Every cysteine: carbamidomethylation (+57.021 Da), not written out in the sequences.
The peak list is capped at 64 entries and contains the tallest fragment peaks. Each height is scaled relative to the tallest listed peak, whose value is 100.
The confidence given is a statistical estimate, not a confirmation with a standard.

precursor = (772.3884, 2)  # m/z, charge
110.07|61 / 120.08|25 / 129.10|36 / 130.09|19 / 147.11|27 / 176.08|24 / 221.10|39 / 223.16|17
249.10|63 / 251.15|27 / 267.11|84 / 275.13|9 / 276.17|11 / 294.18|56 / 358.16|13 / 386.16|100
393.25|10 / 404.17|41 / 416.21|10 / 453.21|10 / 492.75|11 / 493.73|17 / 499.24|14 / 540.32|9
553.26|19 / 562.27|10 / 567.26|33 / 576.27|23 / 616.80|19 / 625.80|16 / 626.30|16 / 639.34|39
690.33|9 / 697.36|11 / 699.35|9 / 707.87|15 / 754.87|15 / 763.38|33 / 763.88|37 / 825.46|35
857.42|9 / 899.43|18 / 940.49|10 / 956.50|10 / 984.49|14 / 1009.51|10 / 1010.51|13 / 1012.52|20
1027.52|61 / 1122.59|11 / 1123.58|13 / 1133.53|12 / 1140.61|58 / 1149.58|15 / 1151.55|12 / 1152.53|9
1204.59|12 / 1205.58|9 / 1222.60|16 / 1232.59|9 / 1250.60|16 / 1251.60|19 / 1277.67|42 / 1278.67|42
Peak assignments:
147.11,y1
294.18,y2
393.25,y3
540.32,y4
825.46,y6
940.49,y7
1027.52,y8
1140.61,y9
1277.67,y10
639.34,y10^2+
707.87,y11^2+
267.11,b2
404.17,b3
576.27,b9^2+
1250.60,b10
625.80,b10^2+
129.10,y1-H2O
130.09,y1-NH3
276.17,y2-H2O
1009.51,y8-H2O
1122.59,y9-H2O
1123.58,y9-NH3
699.35,y11-NH3^2+
249.10,b2-H2O
386.16,b3-H2O
499.24,b4-H2O
493.73,b8-H2O^2+
567.26,b9-H2O^2+
1232.59,b10-H2O
616.80,b10-H2O^2+
690.33,b11-H2O^2+
1222.60,a10
763.38,p-H2O^2+
223.16,internal HL-CO
251.15,internal HL
275.13,internal HH
453.21,internal HLSD
110.07,imm. H
120.08,imm. F
626.30,b10^2+ M+1
763.88,p-H2O^2+ M+1
1251.60,b10 M+1
1278.67,y10 M+1
Top hit: EHHLSDREFVFK, 0.99
PTMs: none; Molecular formula: C70H102N20O20; Mass error: +2.8 ppm; Intensity explained: 80%; Bonds covered: 10 of 11; Protein: Alpha-ketoglutarate-dependent dioxygenase alkB homolog 3 (ALKBH3, Q96Q83); Residues: 46-57; Organism: Homo sapiens; Residues the ladder does not order: R7-E8

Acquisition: Sample species: Homo sapiens. Proteolytic enzyme: trypsin. Fragmentation technique: HCD.